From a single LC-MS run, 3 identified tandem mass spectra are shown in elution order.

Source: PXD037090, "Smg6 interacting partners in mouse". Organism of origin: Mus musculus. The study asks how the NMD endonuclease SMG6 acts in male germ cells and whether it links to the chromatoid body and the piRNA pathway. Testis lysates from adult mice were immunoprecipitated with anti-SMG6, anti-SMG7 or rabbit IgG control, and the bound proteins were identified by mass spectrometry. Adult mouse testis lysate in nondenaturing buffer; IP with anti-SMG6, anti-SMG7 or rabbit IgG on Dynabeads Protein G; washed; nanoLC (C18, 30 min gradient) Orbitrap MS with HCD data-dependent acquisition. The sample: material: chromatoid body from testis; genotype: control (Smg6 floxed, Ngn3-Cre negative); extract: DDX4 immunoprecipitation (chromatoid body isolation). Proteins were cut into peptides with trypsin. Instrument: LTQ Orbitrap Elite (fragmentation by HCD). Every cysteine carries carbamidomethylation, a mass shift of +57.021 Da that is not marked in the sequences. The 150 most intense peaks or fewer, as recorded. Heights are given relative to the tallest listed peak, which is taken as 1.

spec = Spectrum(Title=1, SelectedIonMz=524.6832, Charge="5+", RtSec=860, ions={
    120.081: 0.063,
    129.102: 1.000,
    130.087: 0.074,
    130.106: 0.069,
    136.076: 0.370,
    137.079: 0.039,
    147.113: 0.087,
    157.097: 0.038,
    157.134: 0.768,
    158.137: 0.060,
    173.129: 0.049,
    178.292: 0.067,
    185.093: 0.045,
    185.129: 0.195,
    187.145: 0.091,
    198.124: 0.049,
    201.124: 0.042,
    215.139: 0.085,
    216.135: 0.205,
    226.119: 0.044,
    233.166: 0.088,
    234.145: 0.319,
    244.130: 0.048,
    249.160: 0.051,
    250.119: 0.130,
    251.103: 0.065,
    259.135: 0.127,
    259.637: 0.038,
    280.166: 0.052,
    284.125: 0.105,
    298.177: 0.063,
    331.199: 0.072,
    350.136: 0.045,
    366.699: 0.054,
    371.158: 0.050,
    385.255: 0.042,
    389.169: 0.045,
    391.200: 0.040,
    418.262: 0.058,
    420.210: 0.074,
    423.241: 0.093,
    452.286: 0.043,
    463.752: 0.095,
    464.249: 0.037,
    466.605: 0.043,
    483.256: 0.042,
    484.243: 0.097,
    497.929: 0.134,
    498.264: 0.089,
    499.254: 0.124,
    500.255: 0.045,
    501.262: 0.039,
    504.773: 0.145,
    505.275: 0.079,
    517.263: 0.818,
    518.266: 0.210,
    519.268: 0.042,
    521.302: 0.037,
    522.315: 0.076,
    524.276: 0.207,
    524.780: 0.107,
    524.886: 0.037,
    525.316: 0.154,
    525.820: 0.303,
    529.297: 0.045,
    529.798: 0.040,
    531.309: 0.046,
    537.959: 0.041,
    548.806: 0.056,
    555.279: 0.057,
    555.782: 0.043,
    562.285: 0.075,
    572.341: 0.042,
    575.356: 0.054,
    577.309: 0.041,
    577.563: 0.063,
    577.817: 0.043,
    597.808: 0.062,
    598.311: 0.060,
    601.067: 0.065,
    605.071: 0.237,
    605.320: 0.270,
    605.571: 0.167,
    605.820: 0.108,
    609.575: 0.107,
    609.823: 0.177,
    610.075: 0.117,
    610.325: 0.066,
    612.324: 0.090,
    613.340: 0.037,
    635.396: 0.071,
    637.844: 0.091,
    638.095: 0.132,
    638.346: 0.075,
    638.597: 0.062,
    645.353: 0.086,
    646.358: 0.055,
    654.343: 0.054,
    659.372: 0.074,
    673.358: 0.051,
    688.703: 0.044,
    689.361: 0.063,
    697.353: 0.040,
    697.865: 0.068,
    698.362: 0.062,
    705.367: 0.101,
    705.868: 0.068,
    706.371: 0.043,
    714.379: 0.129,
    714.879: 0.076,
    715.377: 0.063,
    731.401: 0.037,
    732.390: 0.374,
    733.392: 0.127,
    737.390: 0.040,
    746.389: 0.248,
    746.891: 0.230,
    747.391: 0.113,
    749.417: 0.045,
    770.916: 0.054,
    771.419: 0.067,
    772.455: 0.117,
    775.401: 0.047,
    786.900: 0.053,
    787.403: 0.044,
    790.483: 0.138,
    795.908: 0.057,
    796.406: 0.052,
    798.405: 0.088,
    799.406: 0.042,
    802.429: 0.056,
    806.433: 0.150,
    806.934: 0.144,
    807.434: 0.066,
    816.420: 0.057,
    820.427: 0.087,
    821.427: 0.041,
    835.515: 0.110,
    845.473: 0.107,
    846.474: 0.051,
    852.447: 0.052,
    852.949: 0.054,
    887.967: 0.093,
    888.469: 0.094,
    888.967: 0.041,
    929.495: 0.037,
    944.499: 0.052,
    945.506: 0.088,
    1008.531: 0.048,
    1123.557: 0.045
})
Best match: ALEDKKESVKPSLADYLSKPGESK
Match confidence: 99%
PTMs: none
Monoisotopic mass: 2618.3803 Da
Precursor mass error: -0.3 ppm
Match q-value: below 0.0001
Fragment annotation: 147.113 (y1) | 234.145 (y2) | 420.210 (y4) | 517.263 (y5) | 259.135 (y5++) | 645.353 (y6) | 732.390 (y7) | 366.699 (y7++) | 845.473 (y8) | 423.241 (y8++) | 1008.531 (y9) | 504.773 (y9++) | 1123.557 (y10) | 562.285 (y10++) | 597.808 (y11++) | 654.343 (y12++) | 697.865 (y13++) | 746.389 (y14++) | 497.929 (y14+++) | 185.129 (b2) | 613.340 (b11++) | 806.433 (b15++) | 537.959 (b15+++) | 887.967 (b16++) | 129.102 (y1-H2O) | 130.087 (y1-NH3) | 216.135 (y2-H2O) | 499.254 (y5-H2O) | 714.379 (y7-H2O) | 737.390 (y14-H2O++) | 157.134 (a2) | 157.097 (internal PS-CO) | 173.129 (internal SL-CO) | 185.093 (internal PS) | 201.124 (internal SL) | 244.130 (internal DK) | 280.166 (internal PSL-H2O) | 284.125 (internal PGE) | 298.177 (internal PSL) | 350.136 (internal ADY) | 371.158 (internal PGES) | 484.243 (internal PSLAD) | 136.076 (Imm-Y) | 130.106 (y1-H2O M+1) | 137.079 (Imm-Y M+1) | 158.137 (a2 M+1) | 259.637 (y5++ M+1) | 498.264 (y14+++ M+1) | 500.255 (y5-H2O M+1) | 505.275 (y9++ M+1) | 518.266 (y5 M+1) | 519.268 (y5 M+2) | 598.311 (y11++ M+1) | 646.358 (y6 M+1) | 698.362 (y13++ M+1) | 715.377 (y7-H2O M+1) | 733.392 (y7 M+1) | 746.891 (y14++ M+1) | 747.391 (y14++ M+2) | 806.934 (b15++ M+1) | 807.434 (b15++ M+2) | 846.474 (y8 M+1) | 888.469 (b16++ M+1) | 888.967 (b16++ M+2)

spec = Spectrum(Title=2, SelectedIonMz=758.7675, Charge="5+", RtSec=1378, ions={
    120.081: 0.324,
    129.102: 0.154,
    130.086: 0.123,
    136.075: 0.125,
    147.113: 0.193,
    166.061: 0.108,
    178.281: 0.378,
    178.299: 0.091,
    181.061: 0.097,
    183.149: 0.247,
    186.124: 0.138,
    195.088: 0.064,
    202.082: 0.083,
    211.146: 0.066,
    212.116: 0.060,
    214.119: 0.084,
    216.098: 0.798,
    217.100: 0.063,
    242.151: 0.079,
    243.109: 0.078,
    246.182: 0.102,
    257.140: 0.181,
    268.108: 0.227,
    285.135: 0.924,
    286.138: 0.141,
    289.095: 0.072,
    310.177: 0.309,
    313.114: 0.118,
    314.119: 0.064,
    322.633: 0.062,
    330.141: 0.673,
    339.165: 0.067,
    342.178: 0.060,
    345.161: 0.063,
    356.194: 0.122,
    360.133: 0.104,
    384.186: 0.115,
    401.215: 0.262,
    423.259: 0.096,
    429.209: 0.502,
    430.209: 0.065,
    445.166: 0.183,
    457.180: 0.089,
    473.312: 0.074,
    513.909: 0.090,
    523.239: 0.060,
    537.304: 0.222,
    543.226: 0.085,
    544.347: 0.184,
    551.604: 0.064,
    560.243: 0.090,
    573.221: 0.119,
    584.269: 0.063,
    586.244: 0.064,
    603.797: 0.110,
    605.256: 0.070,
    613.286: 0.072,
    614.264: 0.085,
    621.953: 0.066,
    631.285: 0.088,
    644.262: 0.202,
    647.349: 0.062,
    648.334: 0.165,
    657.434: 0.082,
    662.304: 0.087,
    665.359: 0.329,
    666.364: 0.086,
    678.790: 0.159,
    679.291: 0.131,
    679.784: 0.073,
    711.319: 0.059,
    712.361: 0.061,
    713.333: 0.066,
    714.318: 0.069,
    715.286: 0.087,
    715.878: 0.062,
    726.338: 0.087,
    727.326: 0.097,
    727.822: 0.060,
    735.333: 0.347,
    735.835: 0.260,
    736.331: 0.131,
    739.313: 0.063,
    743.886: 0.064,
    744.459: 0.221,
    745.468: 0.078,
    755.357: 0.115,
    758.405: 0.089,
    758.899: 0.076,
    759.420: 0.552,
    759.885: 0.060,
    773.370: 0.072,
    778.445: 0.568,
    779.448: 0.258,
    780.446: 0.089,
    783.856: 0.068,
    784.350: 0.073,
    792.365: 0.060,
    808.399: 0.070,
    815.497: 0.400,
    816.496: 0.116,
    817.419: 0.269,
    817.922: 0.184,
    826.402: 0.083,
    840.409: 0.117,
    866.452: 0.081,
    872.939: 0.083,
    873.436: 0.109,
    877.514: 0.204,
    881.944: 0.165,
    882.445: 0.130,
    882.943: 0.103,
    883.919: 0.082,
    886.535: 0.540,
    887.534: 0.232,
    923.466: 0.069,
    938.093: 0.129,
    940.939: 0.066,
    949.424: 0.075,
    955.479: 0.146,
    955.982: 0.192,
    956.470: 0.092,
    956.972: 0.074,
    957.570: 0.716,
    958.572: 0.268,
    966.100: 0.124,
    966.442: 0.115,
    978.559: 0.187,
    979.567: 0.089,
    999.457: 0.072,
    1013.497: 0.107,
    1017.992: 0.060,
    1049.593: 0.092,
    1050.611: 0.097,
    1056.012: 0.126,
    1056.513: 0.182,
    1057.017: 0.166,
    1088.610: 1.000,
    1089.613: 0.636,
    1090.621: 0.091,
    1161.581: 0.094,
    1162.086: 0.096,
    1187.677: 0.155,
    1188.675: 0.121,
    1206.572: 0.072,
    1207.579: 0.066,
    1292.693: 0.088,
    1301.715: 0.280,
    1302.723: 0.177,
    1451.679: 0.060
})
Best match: FHCQAASDSSHKIPISNFEFGHDQATVLQNLYK
Match confidence: 99%
PTMs: only the fixed ones
Monoisotopic mass: 3788.8005 Da
Precursor mass error: +0.2 ppm
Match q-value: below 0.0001
Fragment annotation: 147.113 (y1) | 310.177 (y2) | 423.259 (y3) | 537.304 (y4) | 665.359 (y5) | 778.445 (y6) | 877.514 (y7) | 978.559 (y8) | 1049.593 (y9) | 1292.693 (y11) | 743.886 (y13++) | 817.419 (y14++) | 881.944 (y15++) | 955.479 (y16++) | 1056.012 (y18++) | 285.135 (b2) | 445.166 (b3) | 573.221 (b4) | 644.262 (b5) | 322.633 (b5++) | 715.286 (b6) | 678.790 (b12++) | 735.333 (b13++) | 783.856 (b14++) | 840.409 (b15++) | 883.919 (b16++) | 940.939 (b17++) | 938.093 (b25+++) | 129.102 (y1-H2O) | 130.086 (y1-NH3) | 648.334 (y5-NH3) | 872.939 (y15-H2O++) | 873.436 (y15-NH3++) | 726.338 (b13-H2O++) | 257.140 (a2) | 755.357 (prec-NH3^5) | 356.194 (internal LQN) | 360.133 (internal CQA) | 457.180 (internal FGHD) | 120.081 (Imm-F) | 136.075 (Imm-Y) | 286.138 (b2 M+1) | 666.364 (y5 M+1) | 679.291 (b12++ M+1) | 735.835 (b13++ M+1) | 736.331 (b13++ M+2) | 779.448 (y6 M+1) | 780.446 (y6 M+2) | 817.922 (y14++ M+1) | 882.445 (y15++ M+1) | 882.943 (y15++ M+2) | 955.982 (y16++ M+1) | 979.567 (y8 M+1) | 1056.513 (y18++ M+1) | 1057.017 (y18++ M+2)
Probable second peptide in the scan: SQNVMAAASIANIVK/2 at m/z 758.91, with 216.098 (b2) | 246.182 (y2) | 330.141 (b3) | 429.209 (b4) | 544.347 (y5) | 631.285 (b6) | 657.434 (y6) | 744.459 (y7) | 815.497 (y8) | 886.535 (y9) | 957.570 (y10) | 1088.610 (y11) | 1187.677 (y12) | 1301.715 (y13)

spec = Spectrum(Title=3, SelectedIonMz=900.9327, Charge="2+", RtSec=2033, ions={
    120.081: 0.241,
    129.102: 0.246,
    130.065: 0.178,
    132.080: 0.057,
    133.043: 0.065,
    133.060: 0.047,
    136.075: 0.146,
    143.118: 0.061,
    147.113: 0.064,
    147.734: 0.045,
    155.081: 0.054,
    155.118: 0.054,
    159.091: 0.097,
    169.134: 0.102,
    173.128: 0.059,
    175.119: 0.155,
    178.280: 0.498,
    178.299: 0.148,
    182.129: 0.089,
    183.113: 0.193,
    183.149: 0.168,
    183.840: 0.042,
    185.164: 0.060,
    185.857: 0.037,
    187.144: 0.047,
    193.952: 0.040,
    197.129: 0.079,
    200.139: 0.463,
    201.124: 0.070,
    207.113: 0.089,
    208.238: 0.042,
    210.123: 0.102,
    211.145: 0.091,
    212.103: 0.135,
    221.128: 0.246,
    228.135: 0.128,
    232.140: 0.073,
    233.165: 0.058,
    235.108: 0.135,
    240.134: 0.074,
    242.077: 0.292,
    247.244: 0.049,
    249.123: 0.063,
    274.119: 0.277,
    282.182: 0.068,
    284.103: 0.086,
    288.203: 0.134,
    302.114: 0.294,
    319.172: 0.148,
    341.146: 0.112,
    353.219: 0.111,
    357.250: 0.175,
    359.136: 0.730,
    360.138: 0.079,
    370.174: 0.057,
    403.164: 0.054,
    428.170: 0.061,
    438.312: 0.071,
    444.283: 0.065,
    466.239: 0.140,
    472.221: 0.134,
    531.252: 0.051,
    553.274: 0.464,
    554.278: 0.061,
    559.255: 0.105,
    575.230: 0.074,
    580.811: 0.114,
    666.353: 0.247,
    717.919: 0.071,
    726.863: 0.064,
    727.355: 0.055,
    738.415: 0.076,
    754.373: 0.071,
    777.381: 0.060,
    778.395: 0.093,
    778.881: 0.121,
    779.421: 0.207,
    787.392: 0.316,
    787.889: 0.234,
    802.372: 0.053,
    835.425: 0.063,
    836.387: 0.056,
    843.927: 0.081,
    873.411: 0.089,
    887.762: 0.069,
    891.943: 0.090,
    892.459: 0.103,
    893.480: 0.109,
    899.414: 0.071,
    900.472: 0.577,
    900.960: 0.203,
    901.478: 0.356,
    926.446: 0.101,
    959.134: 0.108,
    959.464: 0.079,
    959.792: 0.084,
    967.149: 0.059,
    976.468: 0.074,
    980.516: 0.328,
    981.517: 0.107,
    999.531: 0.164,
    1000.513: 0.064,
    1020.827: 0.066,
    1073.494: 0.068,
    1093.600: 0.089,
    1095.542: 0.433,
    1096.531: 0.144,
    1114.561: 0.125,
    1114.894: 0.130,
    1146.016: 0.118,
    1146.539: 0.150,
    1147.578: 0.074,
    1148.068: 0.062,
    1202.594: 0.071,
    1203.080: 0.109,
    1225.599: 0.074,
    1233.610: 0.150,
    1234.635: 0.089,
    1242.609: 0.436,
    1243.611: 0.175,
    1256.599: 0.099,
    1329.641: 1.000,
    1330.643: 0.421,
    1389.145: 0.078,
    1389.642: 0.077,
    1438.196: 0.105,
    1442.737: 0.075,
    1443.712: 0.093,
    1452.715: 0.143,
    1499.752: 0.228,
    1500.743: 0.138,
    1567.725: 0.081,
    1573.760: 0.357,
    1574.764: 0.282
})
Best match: DWGLSFDSNLLSFSGR
Match confidence: 99%
PTMs: none
Monoisotopic mass: 1799.8479 Da
Precursor mass error: +1.7 ppm
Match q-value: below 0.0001
Fragment annotation: 175.119 (y1) | 232.140 (y2) | 319.172 (y3) | 466.239 (y4) | 553.274 (y5) | 666.353 (y6) | 893.480 (y8) | 980.516 (y9) | 1095.542 (y10) | 1242.609 (y11) | 1329.641 (y12) | 1442.737 (y13) | 1499.752 (y14) | 302.114 (b2) | 359.136 (b3) | 472.221 (b4) | 559.255 (b5) | 1225.599 (y11-NH3) | 284.103 (b2-H2O) | 274.119 (a2) | 531.252 (a5) | 120.081 (Imm-F) | 159.091 (Imm-W) | 360.138 (b3 M+1) | 554.278 (y5 M+1) | 981.517 (y9 M+1) | 1243.611 (y11 M+1) | 1330.643 (y12 M+1) | 1500.743 (y14 M+1)
Probable second peptide in the scan: QVPNESFFNFFSPLK/2 at m/z 900.95, with 147.113 (y1) | 228.135 (b2) | 357.250 (y3) | 444.283 (y4) | 738.415 (y6) | 802.372 (b7) | 999.531 (y8) | 1573.760 (y13)